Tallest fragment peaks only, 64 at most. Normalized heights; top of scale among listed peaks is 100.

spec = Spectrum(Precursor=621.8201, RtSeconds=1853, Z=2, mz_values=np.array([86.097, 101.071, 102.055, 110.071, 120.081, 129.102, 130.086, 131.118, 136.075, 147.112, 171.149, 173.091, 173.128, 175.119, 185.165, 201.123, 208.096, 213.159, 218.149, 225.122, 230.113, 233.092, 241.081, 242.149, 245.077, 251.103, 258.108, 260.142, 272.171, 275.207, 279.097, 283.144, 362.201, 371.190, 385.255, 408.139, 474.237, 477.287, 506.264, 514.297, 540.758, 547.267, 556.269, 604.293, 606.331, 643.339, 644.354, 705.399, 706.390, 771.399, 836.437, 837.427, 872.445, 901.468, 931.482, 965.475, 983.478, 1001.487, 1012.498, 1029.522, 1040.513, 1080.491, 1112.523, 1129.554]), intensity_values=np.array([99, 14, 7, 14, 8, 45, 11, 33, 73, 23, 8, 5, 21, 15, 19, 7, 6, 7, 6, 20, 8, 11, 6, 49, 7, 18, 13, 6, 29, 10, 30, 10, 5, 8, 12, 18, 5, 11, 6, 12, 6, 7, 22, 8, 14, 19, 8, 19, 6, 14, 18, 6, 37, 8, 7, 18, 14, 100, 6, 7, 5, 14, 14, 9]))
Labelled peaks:
y1	175.119
y2	272.171
y3	385.255
y4	514.297
y5	643.339
y6	771.399
y7	872.445
y8	1001.487
y9	1129.554
b2	242.149
b3	371.190
y8-H2O	983.478
y9-NH3	1112.523
y9-H2O++	556.269
b2-NH3	225.122
TQ internal	230.113
QE internal	258.108
imm. L/I	86.097
imm. Q	101.071
imm. E	102.055
Proposed sequence: IQETQEELPR
Certainty: confident
Not ruled out: none in contention
Modifications: none | Error: +0.4 ppm | Cleavages seen: 9 of 9 | Source protein: DNA replication licensing factor MCM6 (A0A7M7GD68) | Stretches of unproven order: none
Further peaks fit a co-eluting peptide: YDEMVEAMKK (2+, m/z 622.29): y1 147.112, y2 275.207, b2 279.097, b3 408.139, y4 477.287, y5 606.331, y6 705.399, y7 836.437, y8 965.475

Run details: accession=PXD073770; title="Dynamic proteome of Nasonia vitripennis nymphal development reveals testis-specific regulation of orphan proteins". The biological source of the sample is Nasonia vitripennis. The digest was prepared with trypsin. Acquisition instrument: Q Exactive HF.